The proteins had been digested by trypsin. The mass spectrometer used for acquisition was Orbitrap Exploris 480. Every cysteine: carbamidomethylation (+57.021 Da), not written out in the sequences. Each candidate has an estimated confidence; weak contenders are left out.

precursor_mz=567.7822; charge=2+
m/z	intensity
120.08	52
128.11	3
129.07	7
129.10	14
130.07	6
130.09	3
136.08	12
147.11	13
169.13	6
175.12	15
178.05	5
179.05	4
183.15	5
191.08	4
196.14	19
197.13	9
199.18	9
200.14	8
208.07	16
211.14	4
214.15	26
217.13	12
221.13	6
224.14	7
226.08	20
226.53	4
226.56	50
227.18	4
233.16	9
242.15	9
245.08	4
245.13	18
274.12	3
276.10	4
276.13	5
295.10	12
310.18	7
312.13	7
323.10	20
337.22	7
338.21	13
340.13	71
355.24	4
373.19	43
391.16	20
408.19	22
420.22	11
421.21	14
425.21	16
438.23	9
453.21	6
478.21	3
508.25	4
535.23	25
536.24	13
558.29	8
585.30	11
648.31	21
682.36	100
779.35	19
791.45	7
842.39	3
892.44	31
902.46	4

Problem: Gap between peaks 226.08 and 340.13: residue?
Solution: A gap of 114.05 fits asparagine (N), residue mass 114.04.

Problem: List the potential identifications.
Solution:
- [-17.0265]-QNNIPFQYK - secure

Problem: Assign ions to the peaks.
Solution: 120.08 = imm. F; 129.10 = y1-H2O; 130.09 = y1-NH3; 136.08 = imm. Y; 147.11 = y1; 208.07 = b2-H2O; 226.08 = b2; 310.18 = y2; 312.13 = a3; 323.10 = b3-NH3; 340.13 = b3; 373.19 = int PFQ; 420.22 = y3-H2O; 421.21 = y3-NH3; 425.21 = a4; 438.23 = y3; 453.21 = b4; 585.30 = y4; 682.36 = y5
Likely co-fragmented peptide: QILMIGGMDR, 2+, precursor 567.29. Ions: 175.12 = y1; 242.15 = b2; 355.24 = b3; 478.21 = y4; 535.23 = y5; 648.31 = y6; 779.35 = y7; 892.44 = y8